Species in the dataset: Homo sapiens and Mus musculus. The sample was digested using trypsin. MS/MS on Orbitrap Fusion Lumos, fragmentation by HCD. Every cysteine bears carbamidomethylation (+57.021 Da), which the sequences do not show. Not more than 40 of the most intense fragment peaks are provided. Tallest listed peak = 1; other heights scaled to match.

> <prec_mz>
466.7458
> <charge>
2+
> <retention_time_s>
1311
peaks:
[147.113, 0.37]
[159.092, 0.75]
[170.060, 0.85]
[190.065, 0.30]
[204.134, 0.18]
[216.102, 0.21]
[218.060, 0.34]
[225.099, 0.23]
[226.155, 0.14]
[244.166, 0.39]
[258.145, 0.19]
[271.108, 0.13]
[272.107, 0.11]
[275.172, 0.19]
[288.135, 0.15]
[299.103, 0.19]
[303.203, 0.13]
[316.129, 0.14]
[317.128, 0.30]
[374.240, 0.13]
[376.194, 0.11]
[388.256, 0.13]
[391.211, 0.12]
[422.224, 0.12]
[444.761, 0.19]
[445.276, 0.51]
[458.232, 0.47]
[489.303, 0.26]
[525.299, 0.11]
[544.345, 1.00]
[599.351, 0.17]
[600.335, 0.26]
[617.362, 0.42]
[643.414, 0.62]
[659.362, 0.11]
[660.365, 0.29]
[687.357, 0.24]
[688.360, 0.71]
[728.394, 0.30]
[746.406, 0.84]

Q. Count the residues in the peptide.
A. It contains 7 residues.

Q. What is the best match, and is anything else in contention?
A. WEQTLQK - secure, 99%

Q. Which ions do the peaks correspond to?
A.
746.406,y6
159.092,Imm-W
458.232,parent-NH3++
617.362,y5
147.113,y1
728.394,y6-H2O
600.335,y5-NH3
489.303,y4
275.172,y2
258.145,y2-NH3
599.351,y5-H2O
288.135,a2
316.129,b2
388.256,y3

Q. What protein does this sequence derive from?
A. ERI1 exoribonuclease 2 (ERI2, A8K979, Homo sapiens), residues 639 to 645 (other genes whose proteins hold it: 1).

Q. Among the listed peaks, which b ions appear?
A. b2.

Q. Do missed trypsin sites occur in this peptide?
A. Missed cleavages: none.